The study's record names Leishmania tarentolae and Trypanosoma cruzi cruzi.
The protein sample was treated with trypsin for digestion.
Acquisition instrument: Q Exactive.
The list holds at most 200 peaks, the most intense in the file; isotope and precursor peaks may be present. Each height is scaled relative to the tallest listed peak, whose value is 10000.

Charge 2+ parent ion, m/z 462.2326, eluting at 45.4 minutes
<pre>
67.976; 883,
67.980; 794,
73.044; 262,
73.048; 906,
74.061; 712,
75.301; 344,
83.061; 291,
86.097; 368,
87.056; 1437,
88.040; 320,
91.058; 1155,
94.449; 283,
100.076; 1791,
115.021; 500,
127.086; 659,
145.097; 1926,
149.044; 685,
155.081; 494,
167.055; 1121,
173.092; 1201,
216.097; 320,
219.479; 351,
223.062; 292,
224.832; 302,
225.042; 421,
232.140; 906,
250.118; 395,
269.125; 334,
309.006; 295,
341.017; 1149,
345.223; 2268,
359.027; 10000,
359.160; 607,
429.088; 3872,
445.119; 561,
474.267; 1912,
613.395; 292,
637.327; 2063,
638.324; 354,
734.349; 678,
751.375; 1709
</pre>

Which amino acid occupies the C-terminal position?
Arginine [R].

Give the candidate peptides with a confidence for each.
ATNYEIGR - 99%

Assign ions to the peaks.
* 74.061 = immonium T
* 86.097 = immonium L/I
* 87.056 = immonium N
* 145.097 = a2
* 155.081 = b2-H2O
* 173.092 = b2
* 232.140 = y2
* 269.125 = b3-H2O
* 345.223 = y3
* 474.267 = y4
* 637.327 = y5
* 638.324 = y5 isotope
* 734.349 = y6-NH3
* 751.375 = y6

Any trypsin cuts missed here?
No missed sites.

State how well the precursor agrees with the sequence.
Against the calculated m/z of 462.2327, the error is -0.2 ppm.

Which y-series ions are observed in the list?
y2, y3, y4, y5 and y6.